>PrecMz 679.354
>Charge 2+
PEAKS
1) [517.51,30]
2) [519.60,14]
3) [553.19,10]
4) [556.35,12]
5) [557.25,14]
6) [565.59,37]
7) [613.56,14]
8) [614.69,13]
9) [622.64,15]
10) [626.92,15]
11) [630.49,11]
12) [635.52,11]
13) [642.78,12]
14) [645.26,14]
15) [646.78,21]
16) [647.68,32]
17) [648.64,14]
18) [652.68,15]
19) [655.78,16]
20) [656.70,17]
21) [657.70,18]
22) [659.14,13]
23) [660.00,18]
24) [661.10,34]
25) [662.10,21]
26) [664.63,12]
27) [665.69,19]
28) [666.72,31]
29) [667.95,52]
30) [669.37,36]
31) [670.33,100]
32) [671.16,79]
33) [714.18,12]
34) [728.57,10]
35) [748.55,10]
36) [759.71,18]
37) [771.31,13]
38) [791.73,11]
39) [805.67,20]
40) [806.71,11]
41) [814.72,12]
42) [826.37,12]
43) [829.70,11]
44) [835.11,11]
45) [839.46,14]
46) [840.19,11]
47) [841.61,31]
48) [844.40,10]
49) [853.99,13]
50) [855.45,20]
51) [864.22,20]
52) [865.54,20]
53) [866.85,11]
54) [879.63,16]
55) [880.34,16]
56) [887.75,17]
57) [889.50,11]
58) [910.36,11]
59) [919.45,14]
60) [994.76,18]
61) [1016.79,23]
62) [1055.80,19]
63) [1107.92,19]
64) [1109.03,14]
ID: DIIEQELDVQR
Est. probability: 99%
Modifications: none; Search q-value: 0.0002; Protein: Thioredoxin domain-containing protein (SELMODRAFT_182565, D8RQF8); Observed mass: 1356.693 Da
Fragment annotation: parent-H2O++ = 670.33 | y9++ = 565.59 | b7 = 841.61 | y4 = 517.51 | y8 = 1016.79 | b9 = 1055.80 | y6 = 759.71 | y7 = 887.75 | y5 = 630.49 | b6 = 728.57

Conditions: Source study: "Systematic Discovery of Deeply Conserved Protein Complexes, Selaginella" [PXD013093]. The origin of the sample is Selaginella moellendorffii. Recorded for this sample: run type: fraction series; material: green tissue; extract: native protein extract, size exclusion chromatography; fraction: SEC fraction 05. The sample was digested using trypsin. Data were collected on Orbitrap Fusion Lumos. Fragment masses are of low resolution, good to about 0.5 m/z.